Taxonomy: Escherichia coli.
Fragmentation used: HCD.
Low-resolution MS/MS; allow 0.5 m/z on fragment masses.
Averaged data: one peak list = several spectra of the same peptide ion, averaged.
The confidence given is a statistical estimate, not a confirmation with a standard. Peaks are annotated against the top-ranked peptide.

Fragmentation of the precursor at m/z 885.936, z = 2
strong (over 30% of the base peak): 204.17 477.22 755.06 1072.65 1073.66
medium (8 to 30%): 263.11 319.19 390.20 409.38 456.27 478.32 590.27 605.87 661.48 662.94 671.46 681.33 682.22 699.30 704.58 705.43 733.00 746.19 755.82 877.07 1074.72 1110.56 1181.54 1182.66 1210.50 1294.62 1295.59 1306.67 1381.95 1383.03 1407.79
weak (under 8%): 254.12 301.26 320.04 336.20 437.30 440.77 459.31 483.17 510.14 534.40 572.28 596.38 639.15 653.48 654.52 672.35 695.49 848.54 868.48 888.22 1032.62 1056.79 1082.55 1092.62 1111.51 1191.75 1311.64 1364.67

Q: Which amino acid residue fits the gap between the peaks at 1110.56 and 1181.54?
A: They sit 70.98 apart, and that matches alanine (A) (residue mass 71.04).

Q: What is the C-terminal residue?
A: K, that is, lysine.

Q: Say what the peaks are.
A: 1072.65 y11, 1073.66 y11 isotope, 204.17 y2, 755.06 y15²⁺, 477.22 y5, 1181.54 b11, 877.07 precursor-H2O²⁺, 704.58 y14²⁺, 1182.66 b11 isotope, 699.30 b6, 263.11 b2, 590.27 y6, 319.19 y3, 1294.62 b12, 681.33 b6-H2O, 1295.59 b12 isotope, 478.32 y5 isotope, 390.20 y4, 661.48 y7, 1407.79 y14, 1110.56 b10, 596.38 y12-H2O²⁺, 336.20 a3, 534.40 a5, 459.31 y5-H2O, 1364.67 b13-NH3, 1111.51 b10 isotope, 1092.62 b10-H2O, 695.49 y14-H2O²⁺, 301.26 y3-H2O, 1191.75 y12-H2O, 572.28 y6-H2O, 1082.55 a10

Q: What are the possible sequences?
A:
  FDTPTHPNSLALSADGK, probability 99%

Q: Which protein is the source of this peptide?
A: Uncharacterized protein YncE (yncE, P76116), residues 310 to 326.

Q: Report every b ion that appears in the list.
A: b2, b6, b10, b11 and b12.

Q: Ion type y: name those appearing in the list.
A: y2, y3, y4, y5, y6, y7, y11, y14 and y15.